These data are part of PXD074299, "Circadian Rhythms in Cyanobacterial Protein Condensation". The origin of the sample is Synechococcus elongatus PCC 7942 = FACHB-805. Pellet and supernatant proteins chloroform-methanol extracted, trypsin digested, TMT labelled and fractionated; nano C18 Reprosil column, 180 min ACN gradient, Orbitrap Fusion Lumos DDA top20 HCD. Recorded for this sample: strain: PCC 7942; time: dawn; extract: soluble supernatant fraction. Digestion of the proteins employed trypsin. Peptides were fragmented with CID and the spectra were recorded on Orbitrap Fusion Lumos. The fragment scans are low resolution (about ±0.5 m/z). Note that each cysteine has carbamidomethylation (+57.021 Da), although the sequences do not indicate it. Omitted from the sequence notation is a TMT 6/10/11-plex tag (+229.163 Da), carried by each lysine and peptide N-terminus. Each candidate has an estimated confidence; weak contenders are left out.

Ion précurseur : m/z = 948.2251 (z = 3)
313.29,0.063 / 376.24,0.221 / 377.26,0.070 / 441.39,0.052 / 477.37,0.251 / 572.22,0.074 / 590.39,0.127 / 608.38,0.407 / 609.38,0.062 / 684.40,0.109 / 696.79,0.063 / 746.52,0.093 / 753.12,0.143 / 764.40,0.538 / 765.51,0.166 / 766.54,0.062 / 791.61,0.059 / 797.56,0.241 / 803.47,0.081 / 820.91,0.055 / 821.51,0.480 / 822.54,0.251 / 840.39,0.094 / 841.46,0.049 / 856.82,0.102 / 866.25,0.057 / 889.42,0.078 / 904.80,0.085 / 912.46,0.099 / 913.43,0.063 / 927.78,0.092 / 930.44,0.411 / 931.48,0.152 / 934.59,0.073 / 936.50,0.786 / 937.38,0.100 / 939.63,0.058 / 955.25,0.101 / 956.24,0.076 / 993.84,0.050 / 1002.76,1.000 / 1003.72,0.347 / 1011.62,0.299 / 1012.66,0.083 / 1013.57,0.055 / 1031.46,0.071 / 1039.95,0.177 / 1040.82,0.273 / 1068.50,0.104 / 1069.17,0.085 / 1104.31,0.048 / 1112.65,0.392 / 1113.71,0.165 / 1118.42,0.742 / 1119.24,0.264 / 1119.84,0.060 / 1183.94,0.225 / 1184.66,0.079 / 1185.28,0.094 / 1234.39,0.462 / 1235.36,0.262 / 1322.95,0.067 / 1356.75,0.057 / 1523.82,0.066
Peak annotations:
376.24	y1 +K
477.37	y2 +T
608.38	y3 +M
764.40	y5 +GV
821.51	y6 +G
934.59	y7 +L
866.25	y15^2
684.40	b4
797.56	b5 +L
912.46	b6 +D
1112.65	b8 +VT
1322.95	b10 +PL
840.39	b14^2
904.80	b15^2 +E
955.25	b16^2 +T
1039.95	b18^2 +LG
1068.50	b19^2 +G
1118.42	b20^2 +V
1183.94	b21^2 +M
1234.39	b22^2 +T
590.39	y3-18
746.52	y5-18
803.47	y6-18
753.12	b12-18^2
1002.76	b17-18^2
1011.62	b7 or b17^2
377.26	y1+i
609.38	y3+i
765.51	y5+i
822.54	y6+i
913.43	b6+i
1113.71	b8+i
Potential peptides:
1. DILLLDVTPLSLGVETLGGVMTK [99%]
Mods: only the fixed ones
Calculated mass: 2841.6543 Da
Cleavages seen: 14 of 22
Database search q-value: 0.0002
Neutral mass: 2841.653 Da
Residues the ladder does not order: D1-L4, V7-T8, P9-L10, S11-V14